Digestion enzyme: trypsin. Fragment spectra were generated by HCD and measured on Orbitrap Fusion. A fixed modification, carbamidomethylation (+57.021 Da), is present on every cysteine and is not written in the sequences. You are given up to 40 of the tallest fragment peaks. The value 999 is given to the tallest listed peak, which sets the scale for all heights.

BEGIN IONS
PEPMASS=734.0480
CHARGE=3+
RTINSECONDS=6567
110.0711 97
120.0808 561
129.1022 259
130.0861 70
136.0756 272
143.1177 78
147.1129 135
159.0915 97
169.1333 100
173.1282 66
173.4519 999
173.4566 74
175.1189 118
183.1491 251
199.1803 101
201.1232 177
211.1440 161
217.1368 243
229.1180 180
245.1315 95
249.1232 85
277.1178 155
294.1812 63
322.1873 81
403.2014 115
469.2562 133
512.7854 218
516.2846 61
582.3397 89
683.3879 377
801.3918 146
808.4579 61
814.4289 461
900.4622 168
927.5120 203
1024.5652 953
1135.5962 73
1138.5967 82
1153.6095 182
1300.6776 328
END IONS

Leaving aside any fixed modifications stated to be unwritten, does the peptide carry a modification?
None to report.

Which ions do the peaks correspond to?
  175.1189 y1 +R
  322.1873 y2 +F
  469.2562 y3 +F
  582.3397 y4 +L
  683.3879 y5 +T
  814.4289 y6 +M
  927.5120 y7 +L
  1024.5652 y8 +P
  512.7854 y8(2+)
  1153.6095 y9 +E
  1300.6776 y10 +F
  245.1315 b2 +IM
  403.2014 b4 +SA
  516.2846 b5 +I
  801.3918 b8 +GNN
  900.4622 b9 +V
  1135.5962 y9-H2O
  217.1368 a2
  183.1491 internal PL-CO
  211.1440 internal PL
  249.1232 internal FE-CO
  277.1178 internal FE
  120.0808 immonium F

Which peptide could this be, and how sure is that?
IMSAIGNNVFEPLMTLFFR, 99%

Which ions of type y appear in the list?
y1, y2, y3, y4, y5, y6, y7, y8, y9 and y10.

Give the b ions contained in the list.
b2, b4, b5, b8 and b9.

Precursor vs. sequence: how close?
Taking 734.0480 as the calculated m/z, the error equals +0.1 ppm.